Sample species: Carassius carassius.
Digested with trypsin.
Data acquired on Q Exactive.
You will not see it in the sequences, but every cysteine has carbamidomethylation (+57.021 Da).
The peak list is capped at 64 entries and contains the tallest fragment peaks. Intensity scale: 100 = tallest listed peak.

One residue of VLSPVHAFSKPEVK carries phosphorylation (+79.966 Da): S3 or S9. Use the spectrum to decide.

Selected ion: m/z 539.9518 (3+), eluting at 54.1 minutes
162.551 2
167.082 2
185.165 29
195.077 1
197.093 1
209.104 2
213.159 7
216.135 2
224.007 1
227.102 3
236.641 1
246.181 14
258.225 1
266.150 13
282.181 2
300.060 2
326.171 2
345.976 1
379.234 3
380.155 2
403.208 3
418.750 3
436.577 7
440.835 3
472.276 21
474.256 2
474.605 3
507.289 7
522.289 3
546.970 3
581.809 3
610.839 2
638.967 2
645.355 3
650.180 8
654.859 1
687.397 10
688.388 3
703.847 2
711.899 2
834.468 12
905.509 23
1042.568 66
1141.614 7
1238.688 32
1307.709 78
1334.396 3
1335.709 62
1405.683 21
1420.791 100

VLS(ph)PVHAFSKPEVK, modified at S3. Placement on S3 fits y8 at 905.509, y9 at 1042.568 and y11 at 1238.688; placement on S9 does not.

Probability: 99%
Peak labels: 1420.791 -> y13-98; 1307.709 -> y12-98; 1042.568 -> y9; 1238.688 -> y11; 185.165 -> a2; 905.509 -> y8; 472.276 -> y4; 1405.683 -> y12; 246.181 -> y2; 834.468 -> y7; 687.397 -> y6; 507.289 -> precursor-98^3+; 213.159 -> b2; 227.102 -> int PE; 379.234 -> b4-98; 209.104 -> int HA; 610.839 -> y11-18^2+; 282.181 -> b3-98; 380.155 -> b3; 326.171 -> int PEV; 216.135 -> int SK; 236.641 -> y4^2+